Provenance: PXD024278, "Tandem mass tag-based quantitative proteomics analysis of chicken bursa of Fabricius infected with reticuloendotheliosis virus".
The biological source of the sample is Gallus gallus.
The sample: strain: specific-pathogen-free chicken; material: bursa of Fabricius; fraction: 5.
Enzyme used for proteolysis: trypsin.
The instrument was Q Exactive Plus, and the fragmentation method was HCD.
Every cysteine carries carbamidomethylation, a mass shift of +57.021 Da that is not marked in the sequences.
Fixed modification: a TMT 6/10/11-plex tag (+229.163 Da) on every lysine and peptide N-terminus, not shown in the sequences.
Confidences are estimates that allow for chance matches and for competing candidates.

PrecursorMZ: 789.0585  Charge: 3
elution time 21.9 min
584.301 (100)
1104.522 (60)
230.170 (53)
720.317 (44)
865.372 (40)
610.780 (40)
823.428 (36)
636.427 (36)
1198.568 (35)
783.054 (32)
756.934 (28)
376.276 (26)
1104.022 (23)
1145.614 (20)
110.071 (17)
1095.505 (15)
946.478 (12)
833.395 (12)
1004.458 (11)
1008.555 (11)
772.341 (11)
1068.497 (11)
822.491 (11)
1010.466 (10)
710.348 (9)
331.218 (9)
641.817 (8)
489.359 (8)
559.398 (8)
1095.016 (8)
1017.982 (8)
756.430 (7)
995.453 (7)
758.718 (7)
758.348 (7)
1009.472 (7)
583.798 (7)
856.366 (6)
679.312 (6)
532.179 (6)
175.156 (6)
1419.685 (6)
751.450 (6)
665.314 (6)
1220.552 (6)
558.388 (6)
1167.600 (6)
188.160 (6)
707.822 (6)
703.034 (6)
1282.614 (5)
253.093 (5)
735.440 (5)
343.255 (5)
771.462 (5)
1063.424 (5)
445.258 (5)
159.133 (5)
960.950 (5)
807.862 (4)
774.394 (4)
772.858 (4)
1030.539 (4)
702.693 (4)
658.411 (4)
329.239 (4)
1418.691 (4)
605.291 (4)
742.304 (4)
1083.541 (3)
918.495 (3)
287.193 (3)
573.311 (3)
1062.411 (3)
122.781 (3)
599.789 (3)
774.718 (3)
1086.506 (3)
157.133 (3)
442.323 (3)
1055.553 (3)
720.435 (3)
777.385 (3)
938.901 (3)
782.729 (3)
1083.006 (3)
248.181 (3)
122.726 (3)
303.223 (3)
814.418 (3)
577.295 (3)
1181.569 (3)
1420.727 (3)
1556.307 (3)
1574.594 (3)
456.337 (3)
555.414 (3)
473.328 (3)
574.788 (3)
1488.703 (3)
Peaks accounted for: 230.170 = intact tag; 720.317 = b4; 865.372 = b13²⁺; 610.780 = b8²⁺; 823.428 = y12²⁺; 636.427 = y3; 783.054 = precursor-H2O³⁺; 376.276 = y1; 1145.614 = y8; 110.071 = H immonium; 946.478 = b6; 833.395 = b5; 1008.555 = y7; 772.341 = b11²⁺; 822.491 = y5; 710.348 = y10²⁺; 331.218 = b1; 641.817 = y9²⁺; 489.359 = y2; 1017.982 = y15²⁺; 995.453 = b15²⁺; 1009.472 = y15-NH3²⁺; 856.366 = b13-H2O²⁺; 679.312 = b9²⁺; 1419.685 = y10; 751.450 = y4; 1220.552 = b8; 707.822 = b10²⁺; 1282.614 = y9; 445.258 = b2; 960.950 = y14²⁺; 807.862 = b12²⁺; 605.291 = b3; 1083.541 = b7; 918.495 = a6; 573.311 = y8²⁺; 1055.553 = a7; 938.901 = b14²⁺; 303.223 = a1; 814.418 = y12-H2O²⁺; 577.295 = a3
Likeliest peptide: TNCDLLHDHGEADFLK + a sodium ion in place of a proton (+21.982 Da) (site open)
Confidence: 90%
Source protein: Albumin (ALB, P19121)